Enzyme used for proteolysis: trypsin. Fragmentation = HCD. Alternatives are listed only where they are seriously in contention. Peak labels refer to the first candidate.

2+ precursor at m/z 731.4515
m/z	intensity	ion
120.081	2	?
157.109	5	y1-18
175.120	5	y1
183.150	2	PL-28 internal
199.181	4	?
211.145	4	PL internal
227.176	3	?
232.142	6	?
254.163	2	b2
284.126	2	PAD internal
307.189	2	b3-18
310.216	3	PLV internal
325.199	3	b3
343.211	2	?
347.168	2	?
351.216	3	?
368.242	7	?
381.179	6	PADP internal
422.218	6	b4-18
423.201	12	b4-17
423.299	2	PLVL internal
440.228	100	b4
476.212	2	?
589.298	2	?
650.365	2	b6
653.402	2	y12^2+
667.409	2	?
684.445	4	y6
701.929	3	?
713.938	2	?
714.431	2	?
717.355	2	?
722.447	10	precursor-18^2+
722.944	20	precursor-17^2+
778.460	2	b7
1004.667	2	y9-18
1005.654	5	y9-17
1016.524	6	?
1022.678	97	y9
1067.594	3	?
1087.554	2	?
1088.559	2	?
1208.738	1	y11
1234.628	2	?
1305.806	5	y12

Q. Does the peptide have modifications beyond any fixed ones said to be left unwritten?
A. No, there is none to report.

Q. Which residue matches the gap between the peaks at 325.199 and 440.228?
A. Gap of 115.029 observed, consistent with residue mass 115.027 for aspartate (D).

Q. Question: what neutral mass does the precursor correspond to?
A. The value is 1460.888 Da, the product of (m/z − 1.00728) and 2.

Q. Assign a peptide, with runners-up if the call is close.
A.
- RPADPLKPLVLSR [99%]

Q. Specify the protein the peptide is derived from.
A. Dynein regulatory complex protein 10 (IQCD, Q96DY2), residues 29 to 41.